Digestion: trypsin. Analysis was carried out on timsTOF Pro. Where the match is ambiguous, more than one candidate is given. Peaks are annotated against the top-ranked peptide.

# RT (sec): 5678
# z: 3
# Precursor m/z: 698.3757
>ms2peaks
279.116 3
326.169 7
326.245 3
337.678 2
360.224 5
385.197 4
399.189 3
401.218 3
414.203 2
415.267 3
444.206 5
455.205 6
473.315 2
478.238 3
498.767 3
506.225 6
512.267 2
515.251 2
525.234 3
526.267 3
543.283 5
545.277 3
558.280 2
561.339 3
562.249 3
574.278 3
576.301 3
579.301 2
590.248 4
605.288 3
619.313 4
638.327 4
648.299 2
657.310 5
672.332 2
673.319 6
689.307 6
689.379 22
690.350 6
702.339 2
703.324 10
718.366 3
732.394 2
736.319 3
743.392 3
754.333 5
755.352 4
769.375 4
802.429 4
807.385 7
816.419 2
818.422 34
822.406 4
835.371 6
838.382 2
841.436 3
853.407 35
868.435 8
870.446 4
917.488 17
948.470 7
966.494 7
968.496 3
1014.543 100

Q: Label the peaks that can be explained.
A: 360.224 [y3 +NVK]; 473.315 [y4 +I]; 689.379 [y6 +ES]; 818.422 [y7 +E]; 917.488 [y8 +V]; 1014.543 [y9 +P]; 576.301 [b5]; 690.350 [b6 +N]; 853.407 [b7 +Y]; 966.494 [b8 +L]; 498.767 [y9-H2O++]; 672.332 [b6-H2O]; 673.319 [b6-NH3]; 948.470 [b8-H2O]; 326.169 [internal PVE]; 444.206 [internal TLDN]; 506.225 [internal LDNY]

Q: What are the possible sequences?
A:
  VFTLDNYLLPVEESINVK	firm, 99%

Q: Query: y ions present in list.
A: y3, y4, y6, y7, y8 and y9.